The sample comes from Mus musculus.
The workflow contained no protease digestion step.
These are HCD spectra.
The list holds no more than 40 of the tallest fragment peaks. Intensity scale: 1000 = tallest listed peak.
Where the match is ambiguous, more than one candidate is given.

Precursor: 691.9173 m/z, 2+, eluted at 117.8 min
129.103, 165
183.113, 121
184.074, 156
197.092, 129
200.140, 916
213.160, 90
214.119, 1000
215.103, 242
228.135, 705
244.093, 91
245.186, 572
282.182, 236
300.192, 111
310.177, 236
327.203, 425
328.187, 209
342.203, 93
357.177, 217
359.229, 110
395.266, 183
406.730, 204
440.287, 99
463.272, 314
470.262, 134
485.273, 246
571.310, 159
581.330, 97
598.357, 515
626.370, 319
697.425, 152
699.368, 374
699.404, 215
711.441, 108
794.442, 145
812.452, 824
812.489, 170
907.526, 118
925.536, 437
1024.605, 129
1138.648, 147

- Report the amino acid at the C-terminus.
  Leucine or isoleucine (L/I).

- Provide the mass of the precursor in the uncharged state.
  A neutral mass of 1381.820 Da follows from (m/z − 1.00728) × 2.

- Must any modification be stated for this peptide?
  Yes, namely acetylation on the N-terminus.

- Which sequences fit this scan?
  [+42.0106]-ATLKDQLIVNLL
Est. probability: 99%

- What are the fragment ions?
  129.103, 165 n/a
183.113, 121 n/a
184.074, 156 n/a
197.092, 129 b2-H2O
200.140, 916 internal-NL-CO
213.160, 90 internal-IV
214.119, 1000 internal-VN
215.103, 242 b2
228.135, 705 internal-NL
244.093, 91 internal-DQ
245.186, 572 y2
282.182, 236 n/a
300.192, 111 a3
310.177, 236 b3-H2O
327.203, 425 internal-IVN
328.187, 209 b3
342.203, 93 y3-NH3
357.177, 217 internal-DQL
359.229, 110 y3
395.266, 183 n/a
406.730, 204 b7^2+
440.287, 99 y4-H2O
463.272, 314 b8^2+
470.262, 134 internal-DQLI
485.273, 246 internal-LKDQ
571.310, 159 b5
581.330, 97 n/a
598.357, 515 n/a
626.370, 319 b11^2+
697.425, 152 n/a
699.368, 374 b6
699.404, 215 n/a
711.441, 108 n/a
794.442, 145 b7-H2O
812.452, 824 b7
812.489, 170 n/a
907.526, 118 b8-H2O
925.536, 437 b8
1024.605, 129 b9
1138.648, 147 b10

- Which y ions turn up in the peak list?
  y2 and y3.

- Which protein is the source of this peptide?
  L-lactate dehydrogenase A chain (Ldha, P06151), residues 2 to 13.

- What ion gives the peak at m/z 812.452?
  The signal at m/z 812.452 is annotated b7: the first 7 residues (ATLKDQL), charge 1+.

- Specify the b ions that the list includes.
  b2, b3, b5, b6, b7, b8, b9, b10 and b11.